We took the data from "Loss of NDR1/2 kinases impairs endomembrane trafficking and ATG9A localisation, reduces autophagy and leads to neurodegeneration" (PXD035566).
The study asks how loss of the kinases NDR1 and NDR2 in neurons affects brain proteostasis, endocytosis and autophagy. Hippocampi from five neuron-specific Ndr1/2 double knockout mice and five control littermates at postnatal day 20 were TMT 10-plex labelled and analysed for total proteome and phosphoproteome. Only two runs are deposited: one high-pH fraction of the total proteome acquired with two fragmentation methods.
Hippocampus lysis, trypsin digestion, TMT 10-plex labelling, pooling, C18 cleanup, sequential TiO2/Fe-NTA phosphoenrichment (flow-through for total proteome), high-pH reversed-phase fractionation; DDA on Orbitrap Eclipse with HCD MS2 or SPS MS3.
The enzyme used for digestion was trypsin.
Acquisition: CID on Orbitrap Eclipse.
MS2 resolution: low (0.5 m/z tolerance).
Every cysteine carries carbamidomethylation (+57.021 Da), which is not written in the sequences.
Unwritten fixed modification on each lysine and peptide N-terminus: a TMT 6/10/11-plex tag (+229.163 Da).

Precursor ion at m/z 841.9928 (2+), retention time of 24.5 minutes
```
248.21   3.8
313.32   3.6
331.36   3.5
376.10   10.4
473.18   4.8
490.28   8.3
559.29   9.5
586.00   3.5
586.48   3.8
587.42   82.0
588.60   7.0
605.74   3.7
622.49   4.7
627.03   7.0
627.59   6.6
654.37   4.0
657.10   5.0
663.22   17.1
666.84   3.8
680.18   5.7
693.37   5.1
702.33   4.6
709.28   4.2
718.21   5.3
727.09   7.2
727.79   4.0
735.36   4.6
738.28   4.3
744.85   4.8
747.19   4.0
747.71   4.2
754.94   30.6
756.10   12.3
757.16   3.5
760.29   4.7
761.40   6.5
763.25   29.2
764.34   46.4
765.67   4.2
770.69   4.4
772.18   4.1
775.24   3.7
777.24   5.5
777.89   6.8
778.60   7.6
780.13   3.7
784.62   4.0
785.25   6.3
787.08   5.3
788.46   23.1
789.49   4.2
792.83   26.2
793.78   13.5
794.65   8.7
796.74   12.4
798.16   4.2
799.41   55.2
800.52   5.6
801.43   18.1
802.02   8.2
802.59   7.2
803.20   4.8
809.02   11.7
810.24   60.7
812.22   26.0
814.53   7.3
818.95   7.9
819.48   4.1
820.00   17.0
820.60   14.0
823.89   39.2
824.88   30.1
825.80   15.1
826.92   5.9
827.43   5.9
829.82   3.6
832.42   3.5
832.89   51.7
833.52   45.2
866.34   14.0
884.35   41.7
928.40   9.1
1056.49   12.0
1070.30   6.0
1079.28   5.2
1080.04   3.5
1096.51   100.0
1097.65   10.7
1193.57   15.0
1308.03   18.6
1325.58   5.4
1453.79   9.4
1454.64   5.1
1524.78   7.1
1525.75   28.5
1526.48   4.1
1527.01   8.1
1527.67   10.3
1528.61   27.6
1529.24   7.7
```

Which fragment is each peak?
y1 at 376.10 | y2 at 490.28 | y5 at 884.35 | y7 at 1096.51 | b1 at 587.42 | b3 at 799.41 | b4 at 928.40 | b5 at 1056.49 | b6 at 1193.57 | y2-NH3 at 473.18 | y4-NH3 at 738.28 | y5-H2O at 866.34 | a1 at 559.29 | prec-H2O++ at 832.89 | b1 iso1 at 588.60 | b3 iso1 at 800.52 | y7 iso1 at 1097.65

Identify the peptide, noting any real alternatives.
KPDEQHNK
Reliability: 99%

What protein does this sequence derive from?
AKT-interacting protein (Aktip, Q64362), residues 258 to 265.

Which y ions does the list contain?
y1, y2, y5 and y7.